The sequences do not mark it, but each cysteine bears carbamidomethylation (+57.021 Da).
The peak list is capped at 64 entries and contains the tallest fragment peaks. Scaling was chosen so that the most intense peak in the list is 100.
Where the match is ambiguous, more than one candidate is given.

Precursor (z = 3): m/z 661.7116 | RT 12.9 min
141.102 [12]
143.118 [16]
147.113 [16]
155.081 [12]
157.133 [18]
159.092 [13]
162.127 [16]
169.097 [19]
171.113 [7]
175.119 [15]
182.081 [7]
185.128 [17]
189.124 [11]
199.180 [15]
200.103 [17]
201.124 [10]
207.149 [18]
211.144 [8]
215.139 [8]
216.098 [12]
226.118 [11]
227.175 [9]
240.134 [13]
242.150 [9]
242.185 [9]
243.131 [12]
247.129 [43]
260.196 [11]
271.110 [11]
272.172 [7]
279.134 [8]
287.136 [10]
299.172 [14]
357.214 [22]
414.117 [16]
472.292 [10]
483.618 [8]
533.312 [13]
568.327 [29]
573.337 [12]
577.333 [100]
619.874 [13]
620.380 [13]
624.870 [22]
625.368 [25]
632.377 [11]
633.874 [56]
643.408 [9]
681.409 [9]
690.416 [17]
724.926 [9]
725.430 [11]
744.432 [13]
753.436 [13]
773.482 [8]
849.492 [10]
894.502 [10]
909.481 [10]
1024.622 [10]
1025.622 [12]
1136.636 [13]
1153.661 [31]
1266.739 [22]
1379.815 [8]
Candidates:
#1 QAVITRELIEIISGAAALD (0.90)
Modified residues: none; Chemical formula: C87H151N23O29; Calculated monoisotopic mass: 1982.1048 Da; Mass error: +4.1 ppm; Explained intensity: 61%; Stretches of unproven order: Q1-A2, I4-I9, S13-A17, L18-D19
Peaks accounted for:
int(AV-CO)	143.118
int(AL-CO)	157.133
int(AV)	171.113
int(AL)	185.128
int(LI-CO)	199.180
b(2)	200.103
int(IS)	201.124
int(IT)	215.139
int(SGA)	216.098
int(LI)	227.175
int(EL)	243.131
y(2)	247.129
int(SGAA)	287.136
b(3)	299.172
b(10)-H2O^2	568.327
b(10)^2	577.333
b(11)-H2O^2	624.870
b(11)-H2O^2 M+1	625.368
b(11)^2	633.874
b(12)-H2O^2	681.409
b(12)^2	690.416
b(13)-H2O^2	724.926
b(13)-H2O^2 M+1	725.430
b(14)-H2O^2	753.436
b(8)-NH3	894.502
b(9)	1024.622
b(9) M+1	1025.622
b(10)-NH3	1136.636
b(10)	1153.661
b(11)	1266.739
b(12)	1379.815

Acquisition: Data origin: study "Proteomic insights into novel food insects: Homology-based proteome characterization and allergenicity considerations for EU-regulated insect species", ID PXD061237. Recorded for this sample: material: dried whole insect powder. Protein digestion was performed with trypsin. Data acquired on Q Exactive HF.